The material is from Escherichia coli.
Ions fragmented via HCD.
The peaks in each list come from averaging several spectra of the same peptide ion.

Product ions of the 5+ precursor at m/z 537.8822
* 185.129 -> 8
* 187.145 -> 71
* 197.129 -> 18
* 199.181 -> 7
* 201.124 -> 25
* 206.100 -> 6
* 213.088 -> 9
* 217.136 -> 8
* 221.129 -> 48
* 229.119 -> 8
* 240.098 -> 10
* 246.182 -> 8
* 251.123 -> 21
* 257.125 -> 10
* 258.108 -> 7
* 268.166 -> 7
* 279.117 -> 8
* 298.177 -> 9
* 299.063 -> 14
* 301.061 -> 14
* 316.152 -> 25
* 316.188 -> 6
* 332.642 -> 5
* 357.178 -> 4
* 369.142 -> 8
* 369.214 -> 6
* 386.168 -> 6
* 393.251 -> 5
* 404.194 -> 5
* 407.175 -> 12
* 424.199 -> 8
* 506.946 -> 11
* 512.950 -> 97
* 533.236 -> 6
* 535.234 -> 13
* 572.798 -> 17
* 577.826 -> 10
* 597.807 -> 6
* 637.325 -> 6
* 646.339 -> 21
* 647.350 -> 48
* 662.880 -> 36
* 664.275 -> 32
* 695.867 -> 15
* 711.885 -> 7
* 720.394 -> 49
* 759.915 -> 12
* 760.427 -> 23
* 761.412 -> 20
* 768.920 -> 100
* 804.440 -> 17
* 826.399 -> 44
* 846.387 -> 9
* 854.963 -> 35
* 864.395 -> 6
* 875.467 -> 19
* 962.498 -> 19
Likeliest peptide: MFQQEVTITAPN(deam)GLHTRPAAQFVK
Chance of being right: 99%
Modified residues: deamidation on N12
Formula: C120H189N33O35S
Monoisotopic mass: 2684.3745 Da
Matched intensity: 60%
Backbone bonds with an ion: 13 of 23
Protein: Phosphocarrier protein HPr (ptsH, P0AA04)
Peak assignments: y_3 2+ = 197.129, internal VT = 201.124, internal PN(deam) = 213.088, internal EV = 229.119, internal QE-H2O = 240.098, y_2 = 246.182, a_2 = 251.123, internal QQ = 257.125, internal QE = 258.108, b_2 = 279.117, internal TIT-H2O = 298.177, internal TIT = 316.188, internal QEV = 357.178, internal QQE = 386.168, y_3 = 393.251, internal FQQ = 404.194, b_3 = 407.175, y_14 3+ = 512.950, internal FQQE = 533.236, b_4 = 535.234, y_10 2+ = 577.826, y_12 2+ = 662.880, b_5 = 664.275, y_13-NH3 2+ = 711.885, y_13 2+ = 720.394, y_14-H2O 2+ = 759.915, y_14 2+ = 768.920, y_15 2+ = 804.440, b_15-NH3 2+ = 826.399, b_7-H2O = 846.387, y_16 2+ = 854.963, b_7 = 864.395